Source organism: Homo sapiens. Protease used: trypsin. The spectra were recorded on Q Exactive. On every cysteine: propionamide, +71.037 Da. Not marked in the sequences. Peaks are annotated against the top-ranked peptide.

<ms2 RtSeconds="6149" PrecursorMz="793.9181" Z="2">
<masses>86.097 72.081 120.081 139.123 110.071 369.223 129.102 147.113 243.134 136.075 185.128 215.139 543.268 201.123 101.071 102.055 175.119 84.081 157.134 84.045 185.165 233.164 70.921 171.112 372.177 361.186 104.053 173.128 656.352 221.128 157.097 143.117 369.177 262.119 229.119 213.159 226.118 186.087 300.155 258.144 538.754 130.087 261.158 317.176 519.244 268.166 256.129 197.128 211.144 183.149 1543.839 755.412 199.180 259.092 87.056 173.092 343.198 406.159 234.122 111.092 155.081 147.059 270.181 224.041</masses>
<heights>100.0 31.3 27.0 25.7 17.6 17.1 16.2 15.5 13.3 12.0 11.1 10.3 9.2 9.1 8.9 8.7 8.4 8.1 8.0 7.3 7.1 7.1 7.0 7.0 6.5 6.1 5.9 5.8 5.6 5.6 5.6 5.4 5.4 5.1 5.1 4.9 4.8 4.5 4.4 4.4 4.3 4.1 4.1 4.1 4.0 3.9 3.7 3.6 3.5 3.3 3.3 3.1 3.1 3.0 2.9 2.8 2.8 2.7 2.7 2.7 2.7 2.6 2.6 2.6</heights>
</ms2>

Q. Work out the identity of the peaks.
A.
72.08: immonium V
84.05: immonium E-H2O
86.10: immonium L/I
102.06: immonium E
120.08: immonium F
143.12: internal AV-CO
171.11: internal AV
175.12: y1
185.17: internal VL-CO
213.16: internal VL
215.14: a2
233.16: internal FL-CO
243.13: b2
259.09: internal EE
261.16: internal FL
300.16: internal EAV
369.22: y3
372.18: b3
406.16: internal EEF
519.24: b4
543.27: y4
656.35: y5
755.41: y6

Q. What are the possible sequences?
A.
- IEEFLEAVLCPPR (very strong, 99%)